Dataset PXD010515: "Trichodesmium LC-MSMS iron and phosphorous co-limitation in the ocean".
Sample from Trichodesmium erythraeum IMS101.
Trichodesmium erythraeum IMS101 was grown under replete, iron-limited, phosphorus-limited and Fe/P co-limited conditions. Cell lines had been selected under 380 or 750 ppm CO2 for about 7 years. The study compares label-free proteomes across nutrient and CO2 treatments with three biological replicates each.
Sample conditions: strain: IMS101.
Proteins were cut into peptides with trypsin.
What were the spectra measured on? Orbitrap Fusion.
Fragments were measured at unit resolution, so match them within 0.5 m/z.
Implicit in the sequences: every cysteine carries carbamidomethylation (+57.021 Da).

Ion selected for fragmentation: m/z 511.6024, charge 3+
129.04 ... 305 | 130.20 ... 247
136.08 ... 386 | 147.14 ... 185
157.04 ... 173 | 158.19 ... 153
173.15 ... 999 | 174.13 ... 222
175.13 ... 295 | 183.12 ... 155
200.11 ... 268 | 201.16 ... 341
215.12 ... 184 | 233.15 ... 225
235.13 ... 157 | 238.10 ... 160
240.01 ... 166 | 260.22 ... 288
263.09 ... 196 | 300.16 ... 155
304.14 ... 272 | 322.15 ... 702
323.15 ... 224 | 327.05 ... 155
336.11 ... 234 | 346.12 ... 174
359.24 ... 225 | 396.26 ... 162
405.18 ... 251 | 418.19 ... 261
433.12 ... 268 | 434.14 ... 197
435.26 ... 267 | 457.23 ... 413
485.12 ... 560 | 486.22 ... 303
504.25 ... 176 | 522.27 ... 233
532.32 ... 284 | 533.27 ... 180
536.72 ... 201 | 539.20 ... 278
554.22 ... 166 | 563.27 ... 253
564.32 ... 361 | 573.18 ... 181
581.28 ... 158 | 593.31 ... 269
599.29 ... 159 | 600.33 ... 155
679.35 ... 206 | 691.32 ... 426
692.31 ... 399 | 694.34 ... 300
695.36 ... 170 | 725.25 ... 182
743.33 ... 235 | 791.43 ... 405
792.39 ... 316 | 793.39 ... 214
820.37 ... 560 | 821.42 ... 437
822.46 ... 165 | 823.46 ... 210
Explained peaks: 147.14 y(1) | 260.22 y(2) | 359.24 y(3) | 522.27 y(4) | 593.31 y(5) | 694.34 y(6) | 791.43 y(7) | 396.26 y(7) 2+ | 322.15 b(3) | 485.12 b(4) | 129.04 y(1)-H2O | 504.25 y(4)-H2O | 304.14 b(3)-H2O | 136.08 Y immonium | 695.36 y(6) isotope
Rank 1: ALHYPCPTAYVIK, 99%
Mods: only the fixed ones
Precursor error: -0.2 ppm
Explained intensity: 27%
Measured neutral mass: 1531.785 Da
Residues the ladder does not order: A1-H3, P5-C6